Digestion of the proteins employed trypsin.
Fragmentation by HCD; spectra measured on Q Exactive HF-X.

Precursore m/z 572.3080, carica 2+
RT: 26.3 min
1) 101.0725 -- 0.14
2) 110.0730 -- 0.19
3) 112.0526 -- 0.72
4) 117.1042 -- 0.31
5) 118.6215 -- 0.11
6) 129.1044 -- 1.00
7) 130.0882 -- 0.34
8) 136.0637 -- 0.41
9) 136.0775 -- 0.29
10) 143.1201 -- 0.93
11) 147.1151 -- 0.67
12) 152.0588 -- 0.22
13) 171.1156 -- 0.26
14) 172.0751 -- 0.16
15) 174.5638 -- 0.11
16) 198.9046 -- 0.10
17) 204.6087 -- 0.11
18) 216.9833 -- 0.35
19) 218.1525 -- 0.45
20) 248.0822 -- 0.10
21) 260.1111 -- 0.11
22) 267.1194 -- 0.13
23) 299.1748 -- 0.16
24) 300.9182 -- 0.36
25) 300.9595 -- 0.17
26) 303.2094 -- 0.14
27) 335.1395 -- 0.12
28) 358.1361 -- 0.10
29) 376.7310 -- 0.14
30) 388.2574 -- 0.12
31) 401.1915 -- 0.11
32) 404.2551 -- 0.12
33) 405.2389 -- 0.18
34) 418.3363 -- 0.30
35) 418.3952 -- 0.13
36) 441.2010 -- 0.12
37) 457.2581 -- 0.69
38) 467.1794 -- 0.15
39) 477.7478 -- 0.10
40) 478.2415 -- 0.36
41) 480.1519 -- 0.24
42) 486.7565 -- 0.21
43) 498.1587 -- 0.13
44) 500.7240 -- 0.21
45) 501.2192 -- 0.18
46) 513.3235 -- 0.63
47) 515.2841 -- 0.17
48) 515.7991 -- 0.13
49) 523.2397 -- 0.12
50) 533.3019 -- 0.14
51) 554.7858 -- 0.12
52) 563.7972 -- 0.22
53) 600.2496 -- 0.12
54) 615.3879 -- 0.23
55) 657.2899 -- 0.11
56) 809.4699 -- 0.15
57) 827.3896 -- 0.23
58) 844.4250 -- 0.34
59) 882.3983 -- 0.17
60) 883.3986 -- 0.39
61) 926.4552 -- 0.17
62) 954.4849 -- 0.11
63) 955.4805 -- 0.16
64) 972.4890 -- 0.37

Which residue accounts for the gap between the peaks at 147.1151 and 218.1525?
The interval measures 71.0374 and matches alanine (A), residue mass 71.0371.

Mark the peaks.
imm. H 110.0730 | y1-H2O 129.1044 | y1-NH3 130.0882 | imm. Y 136.0775 | y1 147.1151 | b2 172.0751 | y2 218.1525 | internal GAVA 299.1748 | b3 335.1395 | y8++ 376.7310 | y4 388.2574 | y9++ 405.2389 | y11++ 515.2841 | parent-NH3++ 563.7972 | y7 615.3879 | b7 657.2899 | y9 809.4699 | b9 827.3896 | b10 926.4552

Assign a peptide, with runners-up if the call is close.
NGYGHGAVAVAK (confidence 99%)